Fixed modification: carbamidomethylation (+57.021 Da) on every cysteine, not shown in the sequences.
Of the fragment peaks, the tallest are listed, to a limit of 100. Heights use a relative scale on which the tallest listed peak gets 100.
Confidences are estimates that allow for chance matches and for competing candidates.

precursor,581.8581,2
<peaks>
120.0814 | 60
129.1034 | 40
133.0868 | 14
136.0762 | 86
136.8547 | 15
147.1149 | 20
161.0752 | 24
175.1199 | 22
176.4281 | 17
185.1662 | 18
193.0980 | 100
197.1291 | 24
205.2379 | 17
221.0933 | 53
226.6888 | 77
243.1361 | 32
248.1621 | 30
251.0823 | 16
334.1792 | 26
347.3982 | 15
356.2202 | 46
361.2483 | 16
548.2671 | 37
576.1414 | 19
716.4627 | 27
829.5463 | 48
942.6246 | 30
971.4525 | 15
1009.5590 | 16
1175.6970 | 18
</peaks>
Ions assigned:
| m/z | ion |
|---|---|
| 147.1149 | y1 +K |
| 248.1621 | y2 +T |
| 361.2483 | y3 +L |
| 716.4627 | y6 +ELL |
| 829.5463 | y7 +L |
| 942.6246 | y8 +L |
| 221.0933 | b2 +GY |
| 334.1792 | b3 +L |
| 129.1034 | y1-18 |
| 193.0980 | a2 |
| 243.1361 | int(LE) |
| 356.2202 | int(LLE) |
| 136.0762 | Imm-Y |
Top hit: GYLLELLLTK
Conf.: high, 99%
Alternative assignments: none close
Chemical formula: C56H95N11O15 | Explained intensity: 57% | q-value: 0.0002 | Protein's organism: Homo sapiens | Residues whose order the peaks leave open: G1-Y2, E5-L7

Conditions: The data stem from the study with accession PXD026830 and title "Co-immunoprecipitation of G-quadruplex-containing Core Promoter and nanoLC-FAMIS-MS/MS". The origin of the sample is Homo sapiens. The sample: strain: HEK293T; material: nuclear extract; extract: pull-down with biotinylated G4-containing core promoter DNA; treatment: vehicle (DMSO). Peptides were produced with trypsin as the protease. Instrument = Orbitrap Exploris 480; fragmentation = HCD.